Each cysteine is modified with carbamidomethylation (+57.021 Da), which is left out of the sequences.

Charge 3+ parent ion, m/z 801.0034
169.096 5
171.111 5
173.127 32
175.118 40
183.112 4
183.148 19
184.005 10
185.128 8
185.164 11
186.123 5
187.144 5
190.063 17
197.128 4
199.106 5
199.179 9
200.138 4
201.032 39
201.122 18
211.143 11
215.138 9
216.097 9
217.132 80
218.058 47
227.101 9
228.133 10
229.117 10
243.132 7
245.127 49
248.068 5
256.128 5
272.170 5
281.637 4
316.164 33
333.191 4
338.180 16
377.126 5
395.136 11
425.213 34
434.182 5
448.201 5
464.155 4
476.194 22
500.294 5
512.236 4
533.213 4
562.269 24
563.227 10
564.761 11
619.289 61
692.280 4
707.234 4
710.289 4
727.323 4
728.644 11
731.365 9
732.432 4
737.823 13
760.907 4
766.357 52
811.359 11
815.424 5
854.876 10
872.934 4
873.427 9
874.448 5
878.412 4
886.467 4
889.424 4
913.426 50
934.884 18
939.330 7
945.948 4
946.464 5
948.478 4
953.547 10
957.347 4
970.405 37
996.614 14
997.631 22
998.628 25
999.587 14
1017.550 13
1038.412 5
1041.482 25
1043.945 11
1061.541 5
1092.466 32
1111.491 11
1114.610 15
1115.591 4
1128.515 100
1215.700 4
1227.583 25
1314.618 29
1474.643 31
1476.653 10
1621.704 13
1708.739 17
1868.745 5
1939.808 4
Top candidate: GCPFACSFCSVSQFFGHSYR
ID confidence: 99%
Chemical formula: C106H145N29O30S3; Monoisotopic mass: 2399.9874 Da; Mass error: +0.4 ppm; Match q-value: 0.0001; Measured neutral mass: 2399.988 Da; Residues the ladder does not order: G1-C2
Annotated peaks:
y1: 175.118
a2: 190.063
SQ internal: 216.097
PF-28 internal: 217.132
b2: 218.058
PF internal: 245.127
CS internal: 248.068
y4^2: 281.637
PFA internal: 316.164
y2: 338.180
CSF-18 internal: 377.126
CSF internal: 395.136
y3: 425.213
CPFA internal: 476.194
y8-18^2: 512.236
b5: 533.213
y4: 562.269
PFACS internal: 563.227
y9^2: 564.761
y5: 619.289
PFACSF internal: 710.289
y18^3: 728.644
y12^2: 737.823
y6: 766.357
y13^2: 811.359
y14^2: 854.876
y7: 913.426
y15^2: 934.884
y16^2: 970.405
y8: 1041.482
y17^2: 1043.945
y18^2: 1092.466
y9-17: 1111.491
y9: 1128.515
y10: 1227.583
y11: 1314.618
y12: 1474.643
y13: 1621.704
y14: 1708.739
y16: 1939.808

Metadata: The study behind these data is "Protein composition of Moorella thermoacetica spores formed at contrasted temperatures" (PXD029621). Material from Moorella thermoacetica ATCC 39073 was analysed. Sample conditions: strain: ATCC 39073; material: spores; treatment: sporulation at 55 °C; medium: meat liver agar; extract: total spore protein extract. enzyme=trypsin. For these measurements the instrument was Exactive Plus and fragmentation was done by HCD.